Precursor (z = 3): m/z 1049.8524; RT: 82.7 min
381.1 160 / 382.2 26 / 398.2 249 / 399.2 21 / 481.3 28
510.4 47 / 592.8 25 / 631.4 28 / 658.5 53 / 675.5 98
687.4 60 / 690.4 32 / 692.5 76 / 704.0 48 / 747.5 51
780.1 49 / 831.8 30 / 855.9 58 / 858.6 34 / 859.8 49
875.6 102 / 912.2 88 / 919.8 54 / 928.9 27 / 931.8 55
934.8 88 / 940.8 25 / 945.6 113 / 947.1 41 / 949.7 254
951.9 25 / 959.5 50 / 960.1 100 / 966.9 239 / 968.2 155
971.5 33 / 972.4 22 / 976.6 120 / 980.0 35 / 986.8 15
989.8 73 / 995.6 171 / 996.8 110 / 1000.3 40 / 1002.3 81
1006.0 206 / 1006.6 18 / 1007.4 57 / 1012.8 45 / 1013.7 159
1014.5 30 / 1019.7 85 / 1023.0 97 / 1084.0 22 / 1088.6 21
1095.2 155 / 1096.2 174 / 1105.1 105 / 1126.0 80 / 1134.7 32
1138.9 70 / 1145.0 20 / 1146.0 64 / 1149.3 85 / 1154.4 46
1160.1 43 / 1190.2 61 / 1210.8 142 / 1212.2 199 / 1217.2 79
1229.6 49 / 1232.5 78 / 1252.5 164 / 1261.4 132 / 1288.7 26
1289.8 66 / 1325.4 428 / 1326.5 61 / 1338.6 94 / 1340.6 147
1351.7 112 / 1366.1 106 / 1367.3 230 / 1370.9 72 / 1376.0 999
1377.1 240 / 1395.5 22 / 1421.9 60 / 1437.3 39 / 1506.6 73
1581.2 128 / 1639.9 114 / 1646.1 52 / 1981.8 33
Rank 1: VIDAIYRSSETGEAVRLGAAETETETPPAN
Estimated confidence: 90%
Mods: none
Elemental formula: C133H215N37O51
Monoisotopic mass: 3146.5368 Da
Error: -0.4 ppm
Explained intensity: 27%
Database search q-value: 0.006
Protein: Gfo/Idh/MocA family oxidoreductase (JK351_04605, A0A8T5C8S1)
Residues: 337-366
Species: Haloferax volcanii
Neutral mass: 3146.535 Da
What each peak is: 398.2 (y4), 1088.6 (y10), 1007.4 (y20(2+)), 675.5 (b6), 1134.7 (b10), 1095.2 (b21(2+)), 1325.4 (b25(2+)), 1376.0 (b26(2+)), 1006.0 (b29(3+)), 481.3 (y5-H2O), 381.1 (y4-NH3 or b4-H2O)

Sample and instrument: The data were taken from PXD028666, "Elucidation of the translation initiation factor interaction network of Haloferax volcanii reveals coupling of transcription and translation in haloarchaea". Sample species: Haloferax volcanii. Sample details: material: cytoplasmic extract, nickel affinity eluate; extract: His6-tag co-affinity isolation, tryptic digest. Protease used: trypsin. Fragmentation: CID; instrument: LTQ Orbitrap Velos. Fragment masses are of low resolution, good to about 0.5 m/z.